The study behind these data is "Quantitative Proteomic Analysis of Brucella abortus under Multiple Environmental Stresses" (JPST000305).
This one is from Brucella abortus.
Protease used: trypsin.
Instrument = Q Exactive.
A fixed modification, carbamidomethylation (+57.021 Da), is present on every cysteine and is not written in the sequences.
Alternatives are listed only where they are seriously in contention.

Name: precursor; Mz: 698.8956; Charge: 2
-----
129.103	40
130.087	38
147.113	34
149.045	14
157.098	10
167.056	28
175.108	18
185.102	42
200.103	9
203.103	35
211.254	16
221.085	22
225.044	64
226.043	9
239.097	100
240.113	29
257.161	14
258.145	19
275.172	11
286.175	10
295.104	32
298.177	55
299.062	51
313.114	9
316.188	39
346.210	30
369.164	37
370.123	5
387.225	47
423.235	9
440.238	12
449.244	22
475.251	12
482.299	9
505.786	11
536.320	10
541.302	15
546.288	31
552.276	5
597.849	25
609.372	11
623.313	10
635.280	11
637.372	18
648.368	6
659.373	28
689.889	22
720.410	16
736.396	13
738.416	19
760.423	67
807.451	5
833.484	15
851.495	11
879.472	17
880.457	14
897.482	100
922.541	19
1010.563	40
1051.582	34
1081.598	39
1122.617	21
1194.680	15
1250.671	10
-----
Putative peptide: TTLALHTIAEAQK
Confidence in the match: 0.99
Mods: none
Theoretical neutral mass: 1395.7722 Da
Precursor mass error: +3.2 ppm
Matched intensity: 67%
Cleavages seen: 12 of 12
Taxon: Brucella abortus
Precursor neutral mass: 1395.777 Da
Residues whose order the peaks leave open: none
Fragment matches:
-----
129.103	40 [y1-H2O+]
130.087	38 [y1-NH3+]
147.113	34 [y1+]
149.045	14 [unknown]
157.098	10 [unknown]
167.056	28 [unknown]
175.108	18 [a2+]
185.102	42 [unknown]
200.103	9 [internal AQ]
203.103	35 [b2+]
211.254	16 [unknown]
221.085	22 [unknown]
225.044	64 [unknown]
226.043	9 [unknown]
239.097	100 [unknown]
240.113	29 [unknown]
257.161	14 [y2-H2O+]
258.145	19 [y2-NH3+]
275.172	11 [y2+]
286.175	10 [internal TLA]
295.104	32 [unknown]
298.177	55 [b3-H2O+]
299.062	51 [unknown]
313.114	9 [unknown]
316.188	39 [b3+]
346.210	30 [y3+]
369.164	37 [unknown]
370.123	5 [unknown]
387.225	47 [b4+]
423.235	9 [internal ALHT]
440.238	12 [y8-H2O++]
449.244	22 [y8++]
475.251	12 [y4+]
482.299	9 [b5-H2O+]
505.786	11 [y9++]
536.320	10 [unknown]
541.302	15 [y10++]
546.288	31 [y5+]
552.276	5 [unknown]
597.849	25 [y11++]
609.372	11 [a6+]
623.313	10 [unknown]
635.280	11 [unknown]
637.372	18 [b6+]
648.368	6 [y12++]
659.373	28 [y6+]
689.889	22 [precursor-H2O++]
720.410	16 [b7-H2O+]
736.396	13 [unknown]
738.416	19 [b7+]
760.423	67 [y7+]
807.451	5 [unknown]
833.484	15 [b8-H2O+]
851.495	11 [b8+]
879.472	17 [y8-H2O+]
880.457	14 [y8-NH3+]
897.482	100 [y8+]
922.541	19 [b9+]
1010.563	40 [y9+]
1051.582	34 [b10+]
1081.598	39 [y10+]
1122.617	21 [b11+]
1194.680	15 [y11+]
1250.671	10 [b12+]
-----